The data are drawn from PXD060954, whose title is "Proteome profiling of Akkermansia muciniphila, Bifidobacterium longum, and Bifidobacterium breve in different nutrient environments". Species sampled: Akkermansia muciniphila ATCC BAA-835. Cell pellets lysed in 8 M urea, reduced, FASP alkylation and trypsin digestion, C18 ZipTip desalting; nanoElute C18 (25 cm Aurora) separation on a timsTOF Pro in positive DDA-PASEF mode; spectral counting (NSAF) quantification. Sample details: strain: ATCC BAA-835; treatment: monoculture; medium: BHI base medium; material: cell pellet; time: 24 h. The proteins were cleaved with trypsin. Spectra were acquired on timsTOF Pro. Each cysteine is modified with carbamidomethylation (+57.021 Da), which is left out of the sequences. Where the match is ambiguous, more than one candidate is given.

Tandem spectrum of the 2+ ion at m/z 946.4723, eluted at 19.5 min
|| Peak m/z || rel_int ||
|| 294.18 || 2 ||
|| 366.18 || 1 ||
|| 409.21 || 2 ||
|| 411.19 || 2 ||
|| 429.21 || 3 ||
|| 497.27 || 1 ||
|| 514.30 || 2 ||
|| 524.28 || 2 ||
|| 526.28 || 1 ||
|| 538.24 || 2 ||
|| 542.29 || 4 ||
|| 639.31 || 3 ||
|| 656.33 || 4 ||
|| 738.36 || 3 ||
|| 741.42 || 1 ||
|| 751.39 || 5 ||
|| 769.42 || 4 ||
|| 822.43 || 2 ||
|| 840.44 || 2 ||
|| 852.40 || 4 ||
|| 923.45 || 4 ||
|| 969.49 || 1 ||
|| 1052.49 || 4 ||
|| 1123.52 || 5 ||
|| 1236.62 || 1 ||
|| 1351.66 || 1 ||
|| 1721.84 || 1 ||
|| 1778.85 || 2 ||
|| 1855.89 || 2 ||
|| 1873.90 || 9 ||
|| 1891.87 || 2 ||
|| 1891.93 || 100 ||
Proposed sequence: IGGNSINLAEANSLEDFK
Confidence in the match: high, 99%
Modified residues: none | Elemental formula: C81H130N22O30 | Monoisotopic mass: 1890.9323 Da | Bonds covered: 13 of 17 | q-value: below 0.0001 | Protein's organism: Akkermansia muciniphila | Precursor neutral mass: 1890.930 Da | Residues whose order the peaks leave open: G3-S5, S13-L14, F17-K18
Fragment assignments: 294.18 y2, 409.21 y3, 411.19 b5-H2O, 429.21 b5, 514.30 a6, 524.28 b6-H2O, 538.24 y4, 542.29 b6, 639.31 b7-NH3, 656.33 b7, 738.36 y6, 741.42 a8, 769.42 b8, 822.43 b9-H2O, 840.44 b9, 852.40 y7, 923.45 y8, 969.49 b10, 1052.49 y9, 1123.52 y10, 1236.62 y11, 1721.84 y16, 1778.85 y17, 1891.93 precursor